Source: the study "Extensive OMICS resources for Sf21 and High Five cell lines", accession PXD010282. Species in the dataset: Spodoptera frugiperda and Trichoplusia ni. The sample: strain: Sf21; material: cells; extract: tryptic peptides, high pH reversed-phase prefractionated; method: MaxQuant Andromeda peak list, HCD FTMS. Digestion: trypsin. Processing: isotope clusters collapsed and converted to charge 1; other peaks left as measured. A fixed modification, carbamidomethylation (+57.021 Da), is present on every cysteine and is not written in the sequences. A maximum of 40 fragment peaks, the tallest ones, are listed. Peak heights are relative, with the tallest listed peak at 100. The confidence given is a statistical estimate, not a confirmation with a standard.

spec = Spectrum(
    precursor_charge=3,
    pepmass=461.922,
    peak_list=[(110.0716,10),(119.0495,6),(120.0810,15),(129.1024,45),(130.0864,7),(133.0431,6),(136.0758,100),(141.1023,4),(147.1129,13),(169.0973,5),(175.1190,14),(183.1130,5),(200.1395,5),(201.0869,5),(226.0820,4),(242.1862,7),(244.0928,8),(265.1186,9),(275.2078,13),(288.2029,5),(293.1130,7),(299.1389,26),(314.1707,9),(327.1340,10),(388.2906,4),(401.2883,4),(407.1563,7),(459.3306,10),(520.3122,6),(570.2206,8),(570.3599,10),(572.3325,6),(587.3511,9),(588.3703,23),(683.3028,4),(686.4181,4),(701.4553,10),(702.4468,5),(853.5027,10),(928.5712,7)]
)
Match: YYENIIEALKK
Chance of being right: 0.99
Chemical formula: C65H102N14O19 | Explained intensity: 74% | Backbone bonds with an ion: 8 of 10 | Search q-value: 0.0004 | From protein: Pulmonary surfactant-associated protein B (LOC118265213, A0A9R0EA71) | Residues: 360-370 | Order not fixed by the main ion series: E3-N4
Peak assignments:
y1-H2O: 129.1024
y1-NH3: 130.0864
imm Y: 136.0758
y1: 147.1129
int EA: 201.0869
int EN-H2O: 226.0820
int LK: 242.1862
int EN: 244.0928
int YE-CO: 265.1186
y2: 275.2078
int YE: 293.1130
a2: 299.1389
int IEA: 314.1707
b2: 327.1340
y3: 388.2906
int YEN: 407.1563
y4: 459.3306
y9-H2O++: 520.3122
b4: 570.2206
y5-H2O: 570.3599
y5: 588.3703
b5: 683.3028
y6: 701.4553